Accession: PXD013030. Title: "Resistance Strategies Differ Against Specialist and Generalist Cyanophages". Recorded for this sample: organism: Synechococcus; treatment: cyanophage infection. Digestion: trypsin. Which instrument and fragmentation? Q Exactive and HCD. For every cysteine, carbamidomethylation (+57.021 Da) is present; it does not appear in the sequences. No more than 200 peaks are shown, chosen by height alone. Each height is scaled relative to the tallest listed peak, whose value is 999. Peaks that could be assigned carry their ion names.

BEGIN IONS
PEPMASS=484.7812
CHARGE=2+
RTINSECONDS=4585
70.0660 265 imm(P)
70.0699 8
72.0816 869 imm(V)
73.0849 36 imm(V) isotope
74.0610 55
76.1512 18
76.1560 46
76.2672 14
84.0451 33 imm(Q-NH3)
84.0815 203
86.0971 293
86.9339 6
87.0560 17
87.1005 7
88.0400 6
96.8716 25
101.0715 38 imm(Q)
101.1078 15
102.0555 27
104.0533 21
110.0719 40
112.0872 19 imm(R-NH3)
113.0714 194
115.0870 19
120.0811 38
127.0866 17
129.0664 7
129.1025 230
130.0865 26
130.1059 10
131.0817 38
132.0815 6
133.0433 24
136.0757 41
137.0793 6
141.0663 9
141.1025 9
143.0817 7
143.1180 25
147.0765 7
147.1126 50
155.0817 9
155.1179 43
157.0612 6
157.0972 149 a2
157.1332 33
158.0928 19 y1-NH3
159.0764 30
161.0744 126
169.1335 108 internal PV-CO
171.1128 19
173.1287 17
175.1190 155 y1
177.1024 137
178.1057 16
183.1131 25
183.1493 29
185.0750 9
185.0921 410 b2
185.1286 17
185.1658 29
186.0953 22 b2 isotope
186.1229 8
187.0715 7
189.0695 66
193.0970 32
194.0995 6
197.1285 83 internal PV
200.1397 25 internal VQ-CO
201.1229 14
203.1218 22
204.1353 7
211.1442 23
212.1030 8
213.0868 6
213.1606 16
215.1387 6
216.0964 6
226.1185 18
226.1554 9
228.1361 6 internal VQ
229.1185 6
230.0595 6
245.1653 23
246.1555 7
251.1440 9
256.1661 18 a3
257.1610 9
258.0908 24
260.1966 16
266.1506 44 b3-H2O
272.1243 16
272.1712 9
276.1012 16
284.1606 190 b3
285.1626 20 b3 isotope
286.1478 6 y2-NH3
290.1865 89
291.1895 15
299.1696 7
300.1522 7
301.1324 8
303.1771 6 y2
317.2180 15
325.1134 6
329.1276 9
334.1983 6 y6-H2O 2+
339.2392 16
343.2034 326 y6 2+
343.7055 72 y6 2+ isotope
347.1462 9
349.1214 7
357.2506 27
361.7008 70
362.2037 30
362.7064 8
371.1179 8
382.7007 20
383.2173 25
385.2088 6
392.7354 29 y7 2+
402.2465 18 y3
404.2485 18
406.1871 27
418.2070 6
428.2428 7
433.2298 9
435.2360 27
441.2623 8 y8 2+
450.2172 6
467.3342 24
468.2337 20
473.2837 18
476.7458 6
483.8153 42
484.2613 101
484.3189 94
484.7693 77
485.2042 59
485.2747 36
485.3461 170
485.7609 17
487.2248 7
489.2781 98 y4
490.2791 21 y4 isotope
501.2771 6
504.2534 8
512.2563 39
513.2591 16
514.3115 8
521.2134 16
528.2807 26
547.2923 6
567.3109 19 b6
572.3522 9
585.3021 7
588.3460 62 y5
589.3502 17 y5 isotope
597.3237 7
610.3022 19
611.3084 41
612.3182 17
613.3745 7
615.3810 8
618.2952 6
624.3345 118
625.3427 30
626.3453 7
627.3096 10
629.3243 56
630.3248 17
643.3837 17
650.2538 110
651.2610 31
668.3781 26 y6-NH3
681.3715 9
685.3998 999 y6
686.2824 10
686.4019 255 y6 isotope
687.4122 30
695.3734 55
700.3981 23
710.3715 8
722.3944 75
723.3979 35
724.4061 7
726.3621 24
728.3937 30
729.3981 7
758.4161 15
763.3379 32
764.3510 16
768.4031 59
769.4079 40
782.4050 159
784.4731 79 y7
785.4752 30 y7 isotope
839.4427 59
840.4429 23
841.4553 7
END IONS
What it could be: {"SPVPVSVQR": "confident, 99%"}
Calculated monoisotopic mass: 967.5451 Da | Error: +2.9 ppm | Intensity explained: 48% | Cleavages seen: 8 of 8 | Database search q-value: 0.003